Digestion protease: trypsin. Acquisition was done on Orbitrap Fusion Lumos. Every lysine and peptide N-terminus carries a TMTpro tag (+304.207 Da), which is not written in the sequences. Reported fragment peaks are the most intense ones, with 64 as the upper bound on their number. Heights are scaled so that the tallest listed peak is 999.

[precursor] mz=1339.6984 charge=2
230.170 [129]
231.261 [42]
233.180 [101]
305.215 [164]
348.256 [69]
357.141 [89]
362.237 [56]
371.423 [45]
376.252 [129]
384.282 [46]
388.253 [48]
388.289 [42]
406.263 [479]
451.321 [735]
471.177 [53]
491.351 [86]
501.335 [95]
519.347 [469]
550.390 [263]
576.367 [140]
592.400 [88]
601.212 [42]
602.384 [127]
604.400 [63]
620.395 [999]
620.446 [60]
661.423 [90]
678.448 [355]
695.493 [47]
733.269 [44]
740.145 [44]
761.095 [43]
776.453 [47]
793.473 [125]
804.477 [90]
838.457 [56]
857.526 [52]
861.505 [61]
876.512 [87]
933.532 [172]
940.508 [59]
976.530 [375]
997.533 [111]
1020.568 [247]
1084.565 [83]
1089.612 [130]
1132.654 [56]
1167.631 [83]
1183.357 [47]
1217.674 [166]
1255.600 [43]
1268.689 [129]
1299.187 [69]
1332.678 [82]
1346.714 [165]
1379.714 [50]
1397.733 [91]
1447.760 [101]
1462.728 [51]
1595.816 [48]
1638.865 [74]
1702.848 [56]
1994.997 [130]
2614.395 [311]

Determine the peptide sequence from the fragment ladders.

The uncharged mass of the precursor at m/z 1339.6984 (2+) is 2677.382 Da.

With water plus a proton (19.018) as the starting point, the y ladder from the C-terminus reads:
y1 451.321: +432.303 = K(+304.21)
y2 550.390: +99.069 = V
y3 678.448: +128.058 = Q
y4 793.473: +115.025 = D
y5 940.508: +147.035 = M(+15.99)
y6 997.533: +57.025 = G
y7 1084.565: +87.032 = S
y9 1332.678: +248.113 = a gap (could be F + T, in either order)
What is left from the last y ion to MH+: 1345.71 = a gap of unknown composition

b ions, from the N-terminus, starting at a proton (1.007):
b1 406.263: +405.256 = T with the terminal +304.21
b2 519.347: +113.084 = L/I
b3 620.395: +101.048 = T
b5 804.477: +184.082 = a gap (could be P + S, in either order)
b6 861.505: +57.028 = G
b7 976.530: +115.025 = D
b8 1089.612: +113.082 = L/I
b9 1217.674: +128.062 = Q
b10 1346.714: +129.040 = E
b11 1447.760: +101.046 = T

Joining the ladders at b 1447.760 and y 1084.565: 147.07 = F

That gives TLT<gap 184.082>GDLQETFSGM[+15.9949]DQVK; these steps do not settle the rest. Each L may be isoleucine.

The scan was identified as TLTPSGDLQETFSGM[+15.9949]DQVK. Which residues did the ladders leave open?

PS accounts for the 184.082 gap (calc. 184.085).
Its calculated mass is 2677.377 Da, and the precursor gives 2677.382.

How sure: firm, 99%
Matched peaks: 305.22 tag ion | 357.14 int(PSGD) | 406.26 b_1 | 451.32 y_1 | 491.35 a_2 | 501.34 b_2-18 | 519.35 b_2 | 550.39 y_2 | 592.40 a_3 | 602.38 b_3-18 | 620.40 b_3 | 661.42 y_3-17 | 678.45 y_3 | 776.45 y_4-17 | 793.47 y_4 | 804.48 b_5 | 861.51 b_6 | 876.51 y_5-64 | 933.53 y_6-64 | 940.51 y_5 | 976.53 b_7 | 997.53 y_6 | 1020.57 y_7-64 | 1084.57 y_7 | 1089.61 b_8 | 1167.63 y_8-64 | 1217.67 b_9 | 1268.69 y_9-64 | 1332.68 y_9 | 1346.71 b_10 | 1397.73 y_10-64 | 1447.76 b_11 | 1638.87 y_12-64 | 1995.00 y_16-64